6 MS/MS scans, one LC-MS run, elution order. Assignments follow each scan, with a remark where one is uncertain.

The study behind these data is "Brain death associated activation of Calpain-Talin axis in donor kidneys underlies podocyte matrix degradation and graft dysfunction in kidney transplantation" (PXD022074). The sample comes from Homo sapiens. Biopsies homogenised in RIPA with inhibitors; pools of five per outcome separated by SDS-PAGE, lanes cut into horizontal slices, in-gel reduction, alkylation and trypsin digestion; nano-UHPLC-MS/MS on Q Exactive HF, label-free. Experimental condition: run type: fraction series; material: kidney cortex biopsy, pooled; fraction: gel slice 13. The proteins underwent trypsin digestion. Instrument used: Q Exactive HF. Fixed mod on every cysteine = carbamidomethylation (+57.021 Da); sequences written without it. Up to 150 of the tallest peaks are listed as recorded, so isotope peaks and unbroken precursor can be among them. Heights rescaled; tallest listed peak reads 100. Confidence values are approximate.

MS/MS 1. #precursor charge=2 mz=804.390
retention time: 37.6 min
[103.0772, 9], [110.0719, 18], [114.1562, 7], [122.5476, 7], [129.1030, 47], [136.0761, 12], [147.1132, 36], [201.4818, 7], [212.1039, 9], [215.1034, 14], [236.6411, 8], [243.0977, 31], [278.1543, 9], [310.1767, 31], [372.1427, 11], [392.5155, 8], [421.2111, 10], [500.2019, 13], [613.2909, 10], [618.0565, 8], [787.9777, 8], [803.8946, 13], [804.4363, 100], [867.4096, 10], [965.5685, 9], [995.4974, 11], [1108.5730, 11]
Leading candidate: (+26)-SEEQLKEEGIEYK - probable
Monoisotopic mass: 1606.7726 Da
Matched intensity: 53%
Taxon: Homo sapiens
Order not fixed by the main ion series: S1-E2, E7-E11
Fragment matches: y1-H2O = 129.1030, Y immonium = 136.0761, y1 = 147.1132, a2 = 215.1034, b2 = 243.0977, y2 = 310.1767, b3 = 372.1427, y3-H2O = 421.2111, b4 = 500.2019, b5 = 613.2909, y7 = 867.4096, y8 = 995.4974, y9 = 1108.5730

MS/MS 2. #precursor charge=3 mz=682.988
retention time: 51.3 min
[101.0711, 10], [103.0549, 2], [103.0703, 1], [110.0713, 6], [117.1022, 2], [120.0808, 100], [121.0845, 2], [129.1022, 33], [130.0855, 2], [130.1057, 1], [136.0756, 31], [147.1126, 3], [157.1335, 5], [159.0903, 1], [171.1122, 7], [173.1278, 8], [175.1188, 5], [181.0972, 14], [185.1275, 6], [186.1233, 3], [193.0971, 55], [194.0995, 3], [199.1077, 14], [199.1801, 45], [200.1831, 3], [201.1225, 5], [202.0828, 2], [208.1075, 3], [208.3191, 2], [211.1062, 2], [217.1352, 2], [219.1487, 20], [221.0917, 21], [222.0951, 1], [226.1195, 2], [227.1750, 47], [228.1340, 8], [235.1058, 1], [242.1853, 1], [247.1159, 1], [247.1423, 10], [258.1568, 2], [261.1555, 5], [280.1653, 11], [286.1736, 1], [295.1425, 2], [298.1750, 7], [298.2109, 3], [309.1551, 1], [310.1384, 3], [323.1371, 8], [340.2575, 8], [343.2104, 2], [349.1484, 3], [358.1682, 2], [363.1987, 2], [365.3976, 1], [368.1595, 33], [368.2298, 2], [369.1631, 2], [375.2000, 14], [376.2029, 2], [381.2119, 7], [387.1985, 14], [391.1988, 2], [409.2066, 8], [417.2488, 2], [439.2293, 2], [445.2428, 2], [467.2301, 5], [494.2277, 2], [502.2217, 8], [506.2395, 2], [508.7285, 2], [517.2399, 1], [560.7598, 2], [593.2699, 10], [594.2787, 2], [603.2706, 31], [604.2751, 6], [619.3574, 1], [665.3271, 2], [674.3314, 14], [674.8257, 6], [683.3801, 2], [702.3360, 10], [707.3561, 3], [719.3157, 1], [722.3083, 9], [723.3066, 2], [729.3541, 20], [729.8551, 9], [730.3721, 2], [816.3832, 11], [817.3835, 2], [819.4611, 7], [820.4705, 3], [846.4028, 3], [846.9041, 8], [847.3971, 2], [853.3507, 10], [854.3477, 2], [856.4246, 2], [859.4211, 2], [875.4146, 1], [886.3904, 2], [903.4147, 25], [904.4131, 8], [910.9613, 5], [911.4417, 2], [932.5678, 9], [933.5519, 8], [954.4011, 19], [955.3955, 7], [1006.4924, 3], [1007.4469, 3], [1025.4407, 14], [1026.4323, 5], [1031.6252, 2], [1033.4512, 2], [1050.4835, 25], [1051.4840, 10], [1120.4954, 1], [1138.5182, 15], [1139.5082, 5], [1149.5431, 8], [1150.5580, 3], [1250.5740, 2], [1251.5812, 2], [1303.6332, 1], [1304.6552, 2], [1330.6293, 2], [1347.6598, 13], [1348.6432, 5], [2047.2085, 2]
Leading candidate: QLVQDYEGRYCIFNNK - outside chance; alternatively LNLSCGTYHAGM(ox)SFSTRK picked at isotope +1 - outside chance
More than one sequence is compatible with the scan.
Fragment matches for the leading candidate: a1 = 101.0711, F immonium = 120.0808, F immonium iso1 = 121.0845, y1-H2O = 129.1022, y1-NH3 = 130.0855, y1-H2O iso1 = 130.1057, Y immonium = 136.0756, y1 = 147.1126, y2 = 261.1555, y3-NH3 = 358.1682, y3 = 375.2000, y3 iso1 = 376.2029, int(YEGR) = 506.2395, b6-H2O = 729.3541, y14++ = 903.4147

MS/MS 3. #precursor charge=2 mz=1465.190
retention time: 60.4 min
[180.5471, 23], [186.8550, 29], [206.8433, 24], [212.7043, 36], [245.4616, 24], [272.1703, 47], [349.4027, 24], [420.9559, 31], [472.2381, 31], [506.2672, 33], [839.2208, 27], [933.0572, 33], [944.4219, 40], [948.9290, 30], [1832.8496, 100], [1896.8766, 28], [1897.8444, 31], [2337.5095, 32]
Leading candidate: LTEQVFNEAPGISCNPVQGAM(ox)YSFPR picked at isotope +1 - uncertain; alternatively LTEQVFN(deam)EAPGISCNPVQGAM(ox)YSFPR - outside chance
The 1 Da shift has two readings: isotope or deamidation.
Fragment matches for the leading candidate: y2 = 272.1703, b4 = 472.2381, y4 = 506.2672, y8 = 944.4219, y17++ = 948.9290, y17 = 1896.8766

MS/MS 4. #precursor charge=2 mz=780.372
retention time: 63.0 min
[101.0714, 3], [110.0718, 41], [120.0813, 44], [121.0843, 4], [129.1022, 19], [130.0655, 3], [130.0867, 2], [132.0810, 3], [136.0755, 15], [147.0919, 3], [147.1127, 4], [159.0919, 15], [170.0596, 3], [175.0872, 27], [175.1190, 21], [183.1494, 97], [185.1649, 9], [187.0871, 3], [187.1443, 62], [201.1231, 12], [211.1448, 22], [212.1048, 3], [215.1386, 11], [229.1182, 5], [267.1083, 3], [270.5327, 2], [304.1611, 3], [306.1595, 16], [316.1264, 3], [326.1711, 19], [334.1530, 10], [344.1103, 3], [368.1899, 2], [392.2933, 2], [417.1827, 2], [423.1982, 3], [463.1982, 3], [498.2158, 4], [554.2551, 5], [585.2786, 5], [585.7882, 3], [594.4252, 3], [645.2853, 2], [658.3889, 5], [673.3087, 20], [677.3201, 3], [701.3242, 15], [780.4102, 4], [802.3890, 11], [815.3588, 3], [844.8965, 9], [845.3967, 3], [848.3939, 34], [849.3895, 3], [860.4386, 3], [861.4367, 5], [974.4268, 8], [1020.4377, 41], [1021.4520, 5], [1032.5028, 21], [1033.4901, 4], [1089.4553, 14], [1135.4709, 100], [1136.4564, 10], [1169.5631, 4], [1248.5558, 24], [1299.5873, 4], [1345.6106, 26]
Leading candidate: TIPIDGDFFSYT(fo)R - favoured; alternatively TIPIDGDFFS(fo)YTR - outside chance
Positional isomers that this scan does not fully resolve.
Taxon: Homo sapiens
Fragment matches for the leading candidate: F immonium = 120.0813, F immonium iso1 = 121.0843, Y immonium = 136.0755, y1 = 175.1190, int(IP-CO) = 183.1494, a2 = 187.1443, int(ID-CO) = 201.1231, int(IP) = 211.1448, b2 = 215.1386, int(ID) = 229.1182, y2 = 304.1611, int(PID) = 326.1711, int(PIDGD) = 498.2158, y4 = 554.2551, int(PIDGDF) = 645.2853, y11++ = 673.3087, y5 = 701.3242, y6 = 848.3939, y6 iso1 = 849.3895, y8 = 1020.4377, y9 = 1135.4709, y10 = 1248.5558, y11 = 1345.6106

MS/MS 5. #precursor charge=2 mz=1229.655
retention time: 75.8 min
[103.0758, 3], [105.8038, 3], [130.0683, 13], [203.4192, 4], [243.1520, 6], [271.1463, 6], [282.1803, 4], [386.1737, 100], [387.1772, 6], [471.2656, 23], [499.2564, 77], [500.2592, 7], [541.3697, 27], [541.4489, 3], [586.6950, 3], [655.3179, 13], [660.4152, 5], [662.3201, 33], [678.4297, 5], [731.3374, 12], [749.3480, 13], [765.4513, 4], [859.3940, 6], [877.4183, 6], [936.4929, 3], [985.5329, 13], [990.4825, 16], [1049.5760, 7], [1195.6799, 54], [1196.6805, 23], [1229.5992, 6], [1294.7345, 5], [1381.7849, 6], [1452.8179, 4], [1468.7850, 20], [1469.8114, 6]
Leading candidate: (+26)-MLDLYSQISSVPIGYSHPALLK - probable
Monoisotopic mass: 2457.2978 Da
Matched intensity: 91%
Taxon: Homo sapiens
Order not fixed by the main ion series: M1-L2, P12-I13, G14-Y15, P18-K22
Fragment matches: a1 = 130.0683, a2 = 243.1520, b2 = 271.1463, int(PAL) = 282.1803, b3 = 386.1737, b3 iso1 = 387.1772, a4 = 471.2656, b4 = 499.2564, b4 iso1 = 500.2592, y5 = 541.3697, int(PIGYSH) = 655.3179, b5 = 662.3201, y6 = 678.4297, b6-H2O = 731.3374, b6 = 749.3480, y7 = 765.4513, b7-H2O = 859.3940, b7 = 877.4183, y9 = 985.5329, b8 = 990.4825, y11 = 1195.6799, y11 iso1 = 1196.6805, y12 = 1294.7345, y13 = 1381.7849, y14 = 1468.7850

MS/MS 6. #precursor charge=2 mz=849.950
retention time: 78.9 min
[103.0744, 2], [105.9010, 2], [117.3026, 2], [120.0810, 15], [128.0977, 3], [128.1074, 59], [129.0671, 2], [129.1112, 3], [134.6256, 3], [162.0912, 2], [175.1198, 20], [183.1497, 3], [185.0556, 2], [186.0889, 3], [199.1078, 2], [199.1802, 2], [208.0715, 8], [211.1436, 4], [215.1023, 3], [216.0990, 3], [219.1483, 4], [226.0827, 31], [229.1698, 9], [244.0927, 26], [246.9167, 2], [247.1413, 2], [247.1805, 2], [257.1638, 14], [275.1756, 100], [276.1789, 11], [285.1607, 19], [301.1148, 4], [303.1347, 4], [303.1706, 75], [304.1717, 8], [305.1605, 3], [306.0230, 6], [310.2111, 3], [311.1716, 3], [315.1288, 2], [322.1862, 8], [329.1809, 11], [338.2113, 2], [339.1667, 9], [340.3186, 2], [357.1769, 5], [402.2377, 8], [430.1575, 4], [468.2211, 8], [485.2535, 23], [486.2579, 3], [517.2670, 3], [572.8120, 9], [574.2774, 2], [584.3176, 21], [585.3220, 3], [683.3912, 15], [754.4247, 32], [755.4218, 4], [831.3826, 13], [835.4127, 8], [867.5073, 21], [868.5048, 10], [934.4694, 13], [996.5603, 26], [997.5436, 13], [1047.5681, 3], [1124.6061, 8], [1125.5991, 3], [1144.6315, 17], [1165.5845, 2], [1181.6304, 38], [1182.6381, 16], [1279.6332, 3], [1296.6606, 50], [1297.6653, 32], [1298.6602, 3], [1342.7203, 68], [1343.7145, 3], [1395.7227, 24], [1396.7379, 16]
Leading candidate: (ac)-NSLPTPIVTWLMER - favoured
Fragment matches: a1 = 129.0671, y1 = 175.1198, a2 = 216.0990, b2-H2O = 226.0827, b2 = 244.0927, int(PIV) = 310.2111, a3 = 329.1809, b3-H2O = 339.1667, b3 = 357.1769, y9++ = 572.8120, y6 = 835.4127, y7 = 934.4694, y8 = 1047.5681, y9 = 1144.6315, y11 = 1342.7203, y11 iso1 = 1343.7145, b12 = 1395.7227, b12 iso1 = 1396.7379